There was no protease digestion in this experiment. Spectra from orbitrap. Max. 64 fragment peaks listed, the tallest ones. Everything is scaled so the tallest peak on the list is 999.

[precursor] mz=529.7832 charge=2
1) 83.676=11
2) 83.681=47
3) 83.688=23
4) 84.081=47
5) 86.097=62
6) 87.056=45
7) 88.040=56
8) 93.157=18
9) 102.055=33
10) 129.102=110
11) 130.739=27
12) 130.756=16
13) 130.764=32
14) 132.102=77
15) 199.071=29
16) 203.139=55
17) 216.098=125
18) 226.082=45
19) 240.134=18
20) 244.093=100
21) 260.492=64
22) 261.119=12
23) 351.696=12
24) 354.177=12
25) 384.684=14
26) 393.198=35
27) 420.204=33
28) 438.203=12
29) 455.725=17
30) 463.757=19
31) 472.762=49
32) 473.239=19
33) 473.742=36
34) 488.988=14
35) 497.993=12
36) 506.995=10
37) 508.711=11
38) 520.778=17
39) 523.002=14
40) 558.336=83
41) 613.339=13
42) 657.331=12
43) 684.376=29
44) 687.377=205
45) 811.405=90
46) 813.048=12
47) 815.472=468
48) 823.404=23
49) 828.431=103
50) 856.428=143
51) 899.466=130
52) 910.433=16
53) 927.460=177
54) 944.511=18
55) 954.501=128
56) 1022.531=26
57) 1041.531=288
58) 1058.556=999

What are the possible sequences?
NEKERQAAL
Match probability: 99%

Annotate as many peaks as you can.
84.081: immonium K-NH3
86.097: immonium L/I
87.056: a1+
102.055: immonium E
132.102: y1+
203.139: y2+
216.098: a2+
226.082: b2-H2O+
244.093: b2+
354.177: b3-H2O+
384.684: b6-NH3++
393.198: b6++
420.204: b7-NH3++
455.725: b8-NH3++
463.757: y8-H2O++
472.762: y8++
520.778: precursor-H2O++
558.336: y5+
657.331: b5+
687.377: y6+
815.472: y7+
828.431: a7+
856.428: b7+
899.466: a8+
910.433: b8-NH3+
927.460: b8+
944.511: y8+
1058.556: precursor+

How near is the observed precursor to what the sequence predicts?
The theoretical m/z is 529.7831, which gives an error of +0.2 ppm.

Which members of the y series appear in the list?
y1, y2, y5, y6, y7 and y8.